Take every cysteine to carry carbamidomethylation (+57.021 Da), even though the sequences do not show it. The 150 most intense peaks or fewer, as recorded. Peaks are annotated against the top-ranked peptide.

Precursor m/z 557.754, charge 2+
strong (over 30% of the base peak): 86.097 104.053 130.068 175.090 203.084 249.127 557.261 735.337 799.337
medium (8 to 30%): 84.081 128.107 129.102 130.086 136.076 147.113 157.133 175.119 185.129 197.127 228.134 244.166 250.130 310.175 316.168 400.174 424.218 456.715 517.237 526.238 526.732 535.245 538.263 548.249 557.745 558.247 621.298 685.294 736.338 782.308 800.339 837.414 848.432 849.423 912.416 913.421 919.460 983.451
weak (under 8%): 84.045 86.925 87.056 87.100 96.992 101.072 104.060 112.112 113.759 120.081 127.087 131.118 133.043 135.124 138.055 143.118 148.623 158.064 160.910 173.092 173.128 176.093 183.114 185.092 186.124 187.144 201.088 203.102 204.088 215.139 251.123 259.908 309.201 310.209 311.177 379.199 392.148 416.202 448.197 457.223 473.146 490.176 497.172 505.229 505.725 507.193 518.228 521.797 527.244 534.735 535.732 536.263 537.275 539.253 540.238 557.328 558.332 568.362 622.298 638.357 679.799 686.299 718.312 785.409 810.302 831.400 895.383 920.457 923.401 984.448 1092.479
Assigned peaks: y1 (147.113); y2 (310.175); y3 (424.218); y4 (538.263); y5 (685.294); y6 (799.337); y6^2 (400.174); y7 (912.416); y7^2 (456.715); y8 (983.451); b2 (203.084); b3 (316.168); y1-H2O (129.102); y1-NH3 (130.086); y5-CH4SO (621.298); y6-CH4SO (735.337); y6-NH3 (782.308); y7-NH3^2 (448.197); y8-CH4SO (919.460); a2 (175.090); internal-AL-CO (157.133); internal-AL (185.129); internal-LN (228.134); immonium K-NH3 (84.081); immonium L/I (86.097); immonium N (87.056); immonium M (104.053); immonium Y (136.076); immonium L/I+i (87.100); a2+i (176.093); b2+i (204.088); y2+i (311.177); y5-CH4SO+i (622.298); y5+i (686.299); y6-CH4SO+i (736.338); y6+i (800.339); y7+i (913.421); y8-CH4SO+i (920.457); y8+i (984.448)
ID: MALNM(ox)NNYK
Conf.: 99%
Modified residues: oxidation on M5
Chemical formula: C46H75N13O15S2
Theoretical neutral mass: 1113.4947 Da
Bond coverage: 8 of 8
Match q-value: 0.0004
From protein: LIM zinc-binding domain-containing Nebulette (Nebl, Q9DC07)
Order not fixed by the main ion series: none

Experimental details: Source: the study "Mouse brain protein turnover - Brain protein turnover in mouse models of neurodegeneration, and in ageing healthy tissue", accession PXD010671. Sample species: Mus musculus. The sample: medium: heavy lysine (13C6-lysine) diet. Proteins were proteolysed with trypsin. Which instrument and fragmentation? Q Exactive and HCD.